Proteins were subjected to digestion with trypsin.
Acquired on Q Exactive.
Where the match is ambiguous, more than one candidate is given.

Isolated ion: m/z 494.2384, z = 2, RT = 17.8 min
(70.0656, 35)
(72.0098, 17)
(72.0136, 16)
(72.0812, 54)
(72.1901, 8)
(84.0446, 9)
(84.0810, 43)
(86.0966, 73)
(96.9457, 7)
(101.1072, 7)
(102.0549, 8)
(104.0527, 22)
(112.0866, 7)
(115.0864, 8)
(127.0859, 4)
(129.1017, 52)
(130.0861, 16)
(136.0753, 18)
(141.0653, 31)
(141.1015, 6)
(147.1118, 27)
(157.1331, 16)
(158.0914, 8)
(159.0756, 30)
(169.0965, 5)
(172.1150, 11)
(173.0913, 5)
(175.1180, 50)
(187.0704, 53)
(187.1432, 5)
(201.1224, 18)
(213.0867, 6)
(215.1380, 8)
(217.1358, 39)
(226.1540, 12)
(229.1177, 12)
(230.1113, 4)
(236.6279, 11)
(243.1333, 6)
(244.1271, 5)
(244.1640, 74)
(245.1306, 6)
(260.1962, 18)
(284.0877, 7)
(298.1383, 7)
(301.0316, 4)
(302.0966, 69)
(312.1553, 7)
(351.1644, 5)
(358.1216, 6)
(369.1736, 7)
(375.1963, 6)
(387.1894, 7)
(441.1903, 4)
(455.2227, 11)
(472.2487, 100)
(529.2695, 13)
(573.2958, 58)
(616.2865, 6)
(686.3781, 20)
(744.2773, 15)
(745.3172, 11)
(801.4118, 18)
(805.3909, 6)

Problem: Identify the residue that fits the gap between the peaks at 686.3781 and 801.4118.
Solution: The spacing comes out at 115.0337. That corresponds to aspartate (D), residue mass 115.0269.

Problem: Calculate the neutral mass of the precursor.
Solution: The calculation (m/z − 1.00728) × 2 returns 986.462 Da.

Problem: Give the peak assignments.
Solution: 472.25 = y4, 86.10 = imm. L/I, 302.10 = b3, 573.30 = y5, 187.07 = b2, 175.12 = y1, 70.07 = imm. P, 159.08 = a2, 686.38 = y6, 801.41 = y7, 201.12 = DL-28 internal, 229.12 = DL internal, 236.63 = y4^2, 455.22 = y4-17, 84.04 = imm. E-18, 215.14 = LT internal, 102.05 = imm. E, 158.09 = y1-17, 284.09 = b3-18, 298.14 = PAE internal, 112.09 = imm. R-17, 141.10 = PA-28 internal, 375.20 = y3, 187.14 = LT-28 internal, 169.10 = PA internal

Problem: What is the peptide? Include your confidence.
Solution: ADDLTPAER
Posterior probability: 0.99

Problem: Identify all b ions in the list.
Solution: b2 and b3.